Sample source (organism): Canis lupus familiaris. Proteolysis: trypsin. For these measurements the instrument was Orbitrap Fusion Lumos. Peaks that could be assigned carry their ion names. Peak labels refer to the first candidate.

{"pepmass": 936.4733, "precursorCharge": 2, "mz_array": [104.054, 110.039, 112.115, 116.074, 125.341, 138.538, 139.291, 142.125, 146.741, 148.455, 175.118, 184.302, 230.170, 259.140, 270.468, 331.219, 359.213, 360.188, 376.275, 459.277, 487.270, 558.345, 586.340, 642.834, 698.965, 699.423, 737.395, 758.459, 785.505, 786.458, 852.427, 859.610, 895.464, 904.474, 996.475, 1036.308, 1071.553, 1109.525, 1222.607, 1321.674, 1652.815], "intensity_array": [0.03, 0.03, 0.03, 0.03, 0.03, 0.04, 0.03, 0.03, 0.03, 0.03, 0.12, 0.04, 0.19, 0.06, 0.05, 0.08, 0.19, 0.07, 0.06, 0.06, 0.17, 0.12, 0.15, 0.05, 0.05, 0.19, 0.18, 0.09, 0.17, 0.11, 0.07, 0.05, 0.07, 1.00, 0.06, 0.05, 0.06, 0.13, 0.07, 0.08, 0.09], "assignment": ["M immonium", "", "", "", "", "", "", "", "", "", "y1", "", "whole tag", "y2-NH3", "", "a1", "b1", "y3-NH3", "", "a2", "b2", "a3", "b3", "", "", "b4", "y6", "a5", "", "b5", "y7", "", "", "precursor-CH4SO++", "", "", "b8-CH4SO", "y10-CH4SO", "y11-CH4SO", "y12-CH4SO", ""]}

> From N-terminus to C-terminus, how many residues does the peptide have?
Length: 14 residues.

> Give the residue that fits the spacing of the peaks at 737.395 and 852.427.
The residue mass of aspartate (D) is 115.027, which matches the gap of 115.032.

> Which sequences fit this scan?
[+229.1629]-EQVISM[+15.9949]SDNVFTTR 99%

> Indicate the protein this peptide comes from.
Metastasis-associated in colon cancer protein 1 (A0A8C0PIK2), residues 650 to 663 (shared; other genes: 2).

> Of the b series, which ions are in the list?
b1, b2, b3, b4 and b5.